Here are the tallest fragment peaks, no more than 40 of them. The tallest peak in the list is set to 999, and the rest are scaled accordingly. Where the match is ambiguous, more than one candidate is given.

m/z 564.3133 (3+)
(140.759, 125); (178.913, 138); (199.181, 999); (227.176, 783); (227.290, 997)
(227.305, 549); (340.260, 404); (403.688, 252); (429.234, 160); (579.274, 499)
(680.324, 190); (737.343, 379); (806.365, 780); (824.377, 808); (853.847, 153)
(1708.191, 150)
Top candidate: LLLLLDSVSGTSETSR (90%)
Modified residues: none | Calculated mass: 1689.9149 Da | Share of listed intensity explained: 71% | Backbone bonds with an ion: 6 of 15
Ion assignments:
* 579.274 = y(5)
* 680.324 = y(6)
* 737.343 = y(7)
* 824.377 = y(8)
* 227.176 = b(2)
* 340.260 = b(3)
* 806.365 = y(8)-H2O
* 403.688 = y(8)-H2O^2
* 199.181 = a(2)
* 429.234 = int LLDS

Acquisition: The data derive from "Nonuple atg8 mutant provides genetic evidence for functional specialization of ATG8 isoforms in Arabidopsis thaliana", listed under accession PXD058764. The origin of the sample is Arabidopsis thaliana. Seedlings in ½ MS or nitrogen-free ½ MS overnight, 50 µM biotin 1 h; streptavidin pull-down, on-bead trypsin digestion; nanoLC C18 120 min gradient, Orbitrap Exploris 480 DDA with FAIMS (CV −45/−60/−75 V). Sample conditions: strain: Col-0; material: seedlings, 7-day-old; extract: streptavidin pull-down of biotinylated proteins, on-bead trypsin digest. Digestion enzyme: trypsin. Spectra were recorded on Orbitrap Exploris 480 using HCD fragmentation.